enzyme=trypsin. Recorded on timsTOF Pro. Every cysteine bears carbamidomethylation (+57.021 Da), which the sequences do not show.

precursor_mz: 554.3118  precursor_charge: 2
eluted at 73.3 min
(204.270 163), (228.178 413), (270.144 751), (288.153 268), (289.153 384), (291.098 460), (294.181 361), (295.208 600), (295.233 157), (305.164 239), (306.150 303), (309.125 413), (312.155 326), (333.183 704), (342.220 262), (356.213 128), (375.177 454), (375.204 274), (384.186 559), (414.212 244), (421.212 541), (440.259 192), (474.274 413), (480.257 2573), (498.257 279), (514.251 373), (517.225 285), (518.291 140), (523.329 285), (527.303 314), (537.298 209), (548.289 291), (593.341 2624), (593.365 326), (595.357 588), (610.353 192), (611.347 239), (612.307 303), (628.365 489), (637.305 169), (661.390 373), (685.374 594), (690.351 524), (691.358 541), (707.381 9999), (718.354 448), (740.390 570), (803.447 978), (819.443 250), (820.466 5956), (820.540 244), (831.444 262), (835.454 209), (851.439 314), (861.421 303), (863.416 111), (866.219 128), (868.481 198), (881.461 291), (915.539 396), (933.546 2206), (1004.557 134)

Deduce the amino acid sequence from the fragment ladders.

Precursor record: m/z 554.3118 | charge 2+ | neutral mass 1106.609 Da.

Take water plus a proton (19.018) as the start and read the y series from the C-terminus:
y 333.183: +314.165 = tentatively K + W, order unknown
y 480.257: +147.074 = F
y 593.341: +113.084 = L/I
y 707.381: +114.040 = N
y 820.466: +113.085 = L/I
y 933.546: +113.080 = L/I
Delta (MH+ - last y): 174.07 = a gap consistent with S + S

b series, read from the N-terminus, starting from a proton (1.007):
b 288.153: +287.146 = tentatively M + R, or T + W, order unknown
b 628.365: +340.212 = a gap, not read here

What the steps support is {174.07}LLNLF{314.165}; they leave the rest open. Mass does not tell L from I, so L stands for either.

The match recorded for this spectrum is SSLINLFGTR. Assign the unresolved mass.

SS accounts for the 174.07 gap (calc. 174.064).
GTR accounts for the 314.165 gap (calc. 314.170).
Total: 1106.608 Da calculated, 1106.609 Da from the precursor.

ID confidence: 0.99
Ions assigned:
y6	707.381
y7	820.466
y5	593.341
y4	480.257
y8	933.546
y7-NH3	803.447
b3-H2O	270.144
y3	333.183
y6-NH3	690.351
b6	628.365
y8-H2O	915.539
b5-NH3	498.257
internal NLF	375.204
b3	288.153
b6-NH3	611.347
b6-H2O	610.353